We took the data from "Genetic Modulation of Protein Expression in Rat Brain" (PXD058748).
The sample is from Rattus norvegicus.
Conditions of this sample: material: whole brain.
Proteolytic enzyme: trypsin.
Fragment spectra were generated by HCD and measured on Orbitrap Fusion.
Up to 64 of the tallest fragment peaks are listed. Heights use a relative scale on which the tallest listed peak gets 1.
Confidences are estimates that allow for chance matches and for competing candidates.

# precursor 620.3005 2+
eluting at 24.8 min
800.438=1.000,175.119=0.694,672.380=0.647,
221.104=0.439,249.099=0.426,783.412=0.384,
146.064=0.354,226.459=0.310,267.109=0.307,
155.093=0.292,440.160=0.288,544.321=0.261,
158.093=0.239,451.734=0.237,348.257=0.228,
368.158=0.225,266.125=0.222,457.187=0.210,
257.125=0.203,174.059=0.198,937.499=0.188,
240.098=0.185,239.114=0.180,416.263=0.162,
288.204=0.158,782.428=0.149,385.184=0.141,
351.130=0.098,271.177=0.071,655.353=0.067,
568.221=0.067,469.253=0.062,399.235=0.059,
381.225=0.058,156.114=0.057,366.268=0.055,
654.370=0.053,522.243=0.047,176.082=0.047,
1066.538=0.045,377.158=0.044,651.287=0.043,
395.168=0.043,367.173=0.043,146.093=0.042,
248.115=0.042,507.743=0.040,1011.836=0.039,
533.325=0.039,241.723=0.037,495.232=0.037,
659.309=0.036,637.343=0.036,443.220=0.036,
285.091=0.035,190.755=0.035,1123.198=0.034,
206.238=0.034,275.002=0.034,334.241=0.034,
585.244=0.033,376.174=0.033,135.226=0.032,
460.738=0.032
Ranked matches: {"(ac)-MEHQQQQLR": "confident"}
Mods: acetylation on the N-terminus
Formula: C50H82N18O17S
Monoisotopic mass: 1238.5826 Da
Explained intensity: 66%
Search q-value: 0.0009
Source protein: Mitochondrial import inner membrane translocase subunit Tim10 B (Timm10b, Q9R1B1)
Position in protein: 1-9
Species: Rattus norvegicus
Measured neutral mass: 1238.586 Da
Peak identities:
175.119: y1
288.204: y2
416.263: y3
544.321: y4
672.380: y5
800.438: y6
937.499: y7
469.253: y7^2
1066.538: y8
174.059: b1
440.160: b3
568.221: b4
158.093: y1-17
271.177: y2-17
399.235: y3-17
655.353: y5-17
783.412: y6-17
460.738: y7-17^2
285.091: b2-18
146.064: a1
239.114: EH-28 internal
249.099: EH-18 internal
257.125: QQ internal
266.125: HQ internal
267.109: EH internal
377.158: EHQ-18 internal
385.184: QQQ internal
395.168: EHQ internal
522.243: HQQQ internal